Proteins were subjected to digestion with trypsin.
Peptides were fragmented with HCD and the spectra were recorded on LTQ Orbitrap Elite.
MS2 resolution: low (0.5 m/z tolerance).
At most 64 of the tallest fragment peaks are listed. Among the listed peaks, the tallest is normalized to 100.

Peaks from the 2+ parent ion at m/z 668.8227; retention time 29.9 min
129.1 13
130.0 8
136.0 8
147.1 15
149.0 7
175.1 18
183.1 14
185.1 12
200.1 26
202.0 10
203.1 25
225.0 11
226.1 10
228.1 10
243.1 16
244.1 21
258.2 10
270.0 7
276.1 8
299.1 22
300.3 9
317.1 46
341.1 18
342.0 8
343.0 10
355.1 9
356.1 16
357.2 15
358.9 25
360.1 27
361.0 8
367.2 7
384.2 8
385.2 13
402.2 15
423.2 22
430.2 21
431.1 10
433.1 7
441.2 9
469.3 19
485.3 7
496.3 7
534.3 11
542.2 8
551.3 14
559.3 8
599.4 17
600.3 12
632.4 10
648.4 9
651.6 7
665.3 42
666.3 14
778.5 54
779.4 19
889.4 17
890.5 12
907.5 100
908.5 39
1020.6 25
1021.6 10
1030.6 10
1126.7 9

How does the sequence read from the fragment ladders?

The uncharged mass of the precursor at m/z 668.8227 (2+) is 1335.631 Da.

Series: y; read from: C-terminus; start: water plus a proton (19.018):
y1 147.1: +128.1 = K/Q
y2 276.1: +129.0 = E
y3 423.2: +147.1 = F
y4 551.3: +128.1 = K/Q
y5 665.3: +114.0 = N
y6 778.5: +113.2 = L/I
y7 907.5: +129.0 = E
y8 1020.6: +113.1 = L/I
Difference between MH+ and the last y ion: 316.0 = an open gap

b series, read from the N-terminus, starting from a proton (1.007):
b2 203.1: +202.1 = maybe A + M, or C + V, or D + S, or T + T; order not shown
b3 317.1: +114.0 = N
b4 430.2: +113.1 = L/I
b5 559.3: +129.1 = E

Sequence with mass gaps: (202.1 Da)NLELN(K/Q)FE(K/Q). L = Leu or Ile.

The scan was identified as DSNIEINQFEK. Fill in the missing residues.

202.1 Da is DS, whose residues add up to 202.059.
Total: 1335.631 Da calculated, 1335.631 Da from the precursor.

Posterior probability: 99%
Matched peaks:
  129.1 y1-H2O
  147.1 y1
  175.1 a2
  185.1 b2-H2O
  203.1 b2
  258.2 y2-H2O
  276.1 y2
  299.1 b3-H2O
  317.1 b3
  402.2 a4
  423.2 y3
  430.2 b4
  534.3 y4-NH3
  542.2 b5-NH3
  551.3 y4
  559.3 b5
  648.4 y5-NH3
  665.3 y5
  666.3 y5 isotope
  778.5 y6
  779.4 y6 isotope
  889.4 y7-H2O
  890.5 y7-H2O isotope
  907.5 y7
  908.5 y7 isotope
  1020.6 y8
  1021.6 y8 isotope